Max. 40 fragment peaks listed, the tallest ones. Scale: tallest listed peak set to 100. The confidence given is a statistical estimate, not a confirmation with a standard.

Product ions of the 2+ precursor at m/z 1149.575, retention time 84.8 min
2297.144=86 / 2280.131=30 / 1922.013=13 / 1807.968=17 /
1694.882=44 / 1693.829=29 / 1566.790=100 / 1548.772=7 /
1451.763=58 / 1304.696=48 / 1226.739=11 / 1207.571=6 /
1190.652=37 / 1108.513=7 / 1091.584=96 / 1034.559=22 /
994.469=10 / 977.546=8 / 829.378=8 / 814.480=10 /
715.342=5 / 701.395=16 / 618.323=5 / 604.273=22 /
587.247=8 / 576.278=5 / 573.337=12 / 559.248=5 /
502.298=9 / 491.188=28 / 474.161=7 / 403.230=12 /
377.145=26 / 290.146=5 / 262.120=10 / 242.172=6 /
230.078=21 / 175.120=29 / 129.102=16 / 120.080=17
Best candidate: NDFNLKDFNVGGYIQAVLDR (99%)
PTMs: none
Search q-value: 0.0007
Order not fixed by the main ion series: N1-D2
Assigned peaks: immonium F (120.080); y1 (175.120); b2 (230.078); internal-FN (262.120); y2 (290.146); b3 (377.145); y3 (403.230); b4-NH3 (474.161); b4 (491.188); y4 (502.298); y5 (573.337); a5 (576.278); b5-NH3 (587.247); b5 (604.273); y6 (701.395); b6-NH3 (715.342); y7 (814.480); b7-H2O (829.378); y8 (977.546); b8 (994.469); y9 (1034.559); y10 (1091.584); b9 (1108.513); y11 (1190.652); b10 (1207.571); y12 (1304.696); y13 (1451.763); y14-H2O (1548.772); y14 (1566.790); y15 (1694.882); y16 (1807.968); y17 (1922.013)

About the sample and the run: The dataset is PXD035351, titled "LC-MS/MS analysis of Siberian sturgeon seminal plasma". This sample is of Acipenser baerii origin. Sample conditions: material: seminal plasma; treatment: LH-RH injection. Protein digestion was performed with trypsin. The experiment used Orbitrap Exploris 480 as its mass spectrometer.